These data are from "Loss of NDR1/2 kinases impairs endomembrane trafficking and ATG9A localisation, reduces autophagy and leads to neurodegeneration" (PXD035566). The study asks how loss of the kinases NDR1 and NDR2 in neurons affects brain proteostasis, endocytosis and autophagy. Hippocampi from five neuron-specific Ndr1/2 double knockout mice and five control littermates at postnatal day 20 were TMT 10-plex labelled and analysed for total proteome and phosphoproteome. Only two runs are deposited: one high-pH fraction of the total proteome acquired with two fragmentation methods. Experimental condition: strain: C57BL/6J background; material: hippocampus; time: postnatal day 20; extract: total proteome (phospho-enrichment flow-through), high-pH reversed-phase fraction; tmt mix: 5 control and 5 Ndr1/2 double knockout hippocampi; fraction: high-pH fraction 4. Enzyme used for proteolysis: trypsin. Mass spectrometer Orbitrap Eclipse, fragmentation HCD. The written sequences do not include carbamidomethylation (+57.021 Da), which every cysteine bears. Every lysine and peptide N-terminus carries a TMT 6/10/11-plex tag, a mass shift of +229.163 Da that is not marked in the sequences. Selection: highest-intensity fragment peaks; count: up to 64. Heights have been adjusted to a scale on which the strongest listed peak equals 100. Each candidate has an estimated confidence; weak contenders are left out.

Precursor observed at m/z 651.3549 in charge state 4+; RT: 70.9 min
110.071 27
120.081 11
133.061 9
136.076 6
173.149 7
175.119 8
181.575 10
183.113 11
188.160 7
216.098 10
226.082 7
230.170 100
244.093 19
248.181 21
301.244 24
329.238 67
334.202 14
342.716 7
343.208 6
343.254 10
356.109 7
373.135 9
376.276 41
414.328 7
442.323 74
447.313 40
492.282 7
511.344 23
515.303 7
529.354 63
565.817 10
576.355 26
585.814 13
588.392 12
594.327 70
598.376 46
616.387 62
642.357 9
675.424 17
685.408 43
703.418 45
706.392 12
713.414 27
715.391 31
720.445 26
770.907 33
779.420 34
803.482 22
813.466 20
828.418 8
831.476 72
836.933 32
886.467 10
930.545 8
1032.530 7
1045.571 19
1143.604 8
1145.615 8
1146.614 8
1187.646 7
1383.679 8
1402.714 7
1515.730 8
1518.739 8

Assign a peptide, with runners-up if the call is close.
VISSSQVDQEIGFNRHEAK
Estimated confidence: 99%

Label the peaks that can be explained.
y1 +K 376.276, y2 +A 447.313, y3 +E 576.355, y4 +H 713.414, y6^2+ +NR 492.282, y7^2+ +F 565.817, y8 +G 1187.646, y8^2+ 594.327, y10^2+ +EI 715.391, y11^2+ +Q 779.420, y12^2+ +D 836.933, y13^2+ +V 886.467, b1 +V 329.238, b2 +I 442.323, b3 +S 529.354, b4 +S 616.387, b5 +S 703.418, b6 +Q 831.476, b7 +V 930.545, b8 +D 1045.571, y8-NH3^2+ 585.814, y9-NH3^2+ 642.357, y10-H2O^2+ 706.392, y11-NH3^2+ 770.907, y12-NH3^2+ 828.418, b3-H2O 511.344, b4-H2O 598.376, b5-H2O 685.408, b6-H2O 813.466, a1 301.244, a2 414.328, a4 588.392, a5 675.424, a6 803.482, internal SQ 216.098, internal DQ 244.093, internal DQE 373.135, immonium H 110.071, immonium F 120.081, whole tag 230.170

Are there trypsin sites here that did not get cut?
n = 1; after R15.

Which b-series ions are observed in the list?
b1, b2, b3, b4, b5, b6, b7 and b8.

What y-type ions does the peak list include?
y1, y2, y3, y4, y6, y7, y8, y10, y11, y12 and y13.

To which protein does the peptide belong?
E3 ubiquitin-protein ligase Praja-2 (Pja2, Q80U04), residues 318 to 336.